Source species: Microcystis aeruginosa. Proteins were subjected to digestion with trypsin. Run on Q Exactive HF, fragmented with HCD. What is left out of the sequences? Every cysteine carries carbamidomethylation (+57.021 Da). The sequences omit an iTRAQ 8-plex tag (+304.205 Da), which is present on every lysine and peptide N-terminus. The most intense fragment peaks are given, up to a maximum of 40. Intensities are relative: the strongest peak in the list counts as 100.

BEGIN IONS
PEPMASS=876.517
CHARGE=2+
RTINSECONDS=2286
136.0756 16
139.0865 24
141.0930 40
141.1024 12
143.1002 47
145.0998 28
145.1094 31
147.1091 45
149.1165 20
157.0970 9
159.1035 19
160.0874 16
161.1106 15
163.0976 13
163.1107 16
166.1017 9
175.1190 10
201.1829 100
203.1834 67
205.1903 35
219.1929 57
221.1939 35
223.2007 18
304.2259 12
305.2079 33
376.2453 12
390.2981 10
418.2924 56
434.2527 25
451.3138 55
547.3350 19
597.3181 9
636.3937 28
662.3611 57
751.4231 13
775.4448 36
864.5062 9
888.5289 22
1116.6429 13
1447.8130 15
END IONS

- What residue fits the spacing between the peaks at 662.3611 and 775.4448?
  It works out to 113.0837, which fits leucine or isoleucine (L/I) (residue mass 113.0841).

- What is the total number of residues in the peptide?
  It has 10 residues.

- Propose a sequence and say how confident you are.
  LEDLILN[Deamidated]GQK
Estimated confidence: 0.85
Close rivals: LEDLIIN[Deamidated]GQK - 0.10
The I/L forms fit the peaks equally well.

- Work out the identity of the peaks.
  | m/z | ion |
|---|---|
| 451.3138 | y1+ |
| 636.3937 | y3+ |
| 751.4231 | y4+ |
| 864.5062 | y5+ |
| 418.2924 | b1+ |
| 547.3350 | b2+ |
| 662.3611 | b3+ |
| 775.4448 | b4+ |
| 888.5289 | b5+ |
| 1116.6429 | b7+ |
| 390.2981 | a1+ |
| 305.2079 | tag ion |

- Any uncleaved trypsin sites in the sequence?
  None were missed.

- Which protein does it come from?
  Uncharacterized protein (MAE_59200, B0JJ34), residues 14 to 23 (shared; other genes: 1).

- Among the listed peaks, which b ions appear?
  b1, b2, b3, b4, b5 and b7.

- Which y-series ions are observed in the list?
  y1, y3, y4 and y5.